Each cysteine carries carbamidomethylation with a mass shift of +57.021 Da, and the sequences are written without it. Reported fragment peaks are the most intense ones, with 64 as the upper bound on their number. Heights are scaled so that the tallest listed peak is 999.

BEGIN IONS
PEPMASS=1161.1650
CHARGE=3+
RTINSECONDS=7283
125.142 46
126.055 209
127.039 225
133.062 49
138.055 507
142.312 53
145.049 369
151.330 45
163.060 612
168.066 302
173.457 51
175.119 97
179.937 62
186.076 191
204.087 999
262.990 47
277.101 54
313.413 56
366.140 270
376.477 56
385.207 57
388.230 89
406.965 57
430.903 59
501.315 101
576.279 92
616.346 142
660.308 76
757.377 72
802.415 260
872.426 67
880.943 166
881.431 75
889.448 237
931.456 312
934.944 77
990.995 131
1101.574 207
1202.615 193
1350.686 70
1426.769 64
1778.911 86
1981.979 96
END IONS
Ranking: {"ISNN[Glycan:HexNAc2Hex8]FTGLEWDLNVR isolated at M+1": "90%"}
Elemental formula: C143H226N24O75
Monoisotopic mass: 3479.4608 Da
Share of listed intensity explained: 59%
Bonds covered: 8 of 14
Protein: Torsin-3A (TOR3A, Q9H497)
Protein's organism: Homo sapiens
Order taken from the database: I1-F5, G7-L8, N13-V14
Ions assigned: 138.06 -> HexNAc fragment; 168.07 -> HexNAc-2H2O; 175.12 -> y1+; 186.08 -> HexNAc-H2O; 204.09 -> HexNAc; 366.14 -> HexHexNAc; 388.23 -> y3+; 501.32 -> y4+; 576.28 -> b5+; 616.35 -> y5+; 660.31 -> b6-NH3+; 802.42 -> y6+; 889.45 -> Y0++; 931.46 -> y7+; 991.00 -> Y1++; 1101.57 -> y9+; 1202.62 -> y10+

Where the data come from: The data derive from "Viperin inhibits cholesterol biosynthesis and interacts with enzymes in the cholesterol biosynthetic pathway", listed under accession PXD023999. The sample under study is from Homo sapiens. Sample conditions: strain: HEK293T; material: cells; genotype: 3x-FLAG-viperin overexpression; treatment: anti-FLAG pull-down; extract: anti-FLAG immunoprecipitation. Proteolysis was carried out with trypsin. Setup: Orbitrap Fusion, HCD.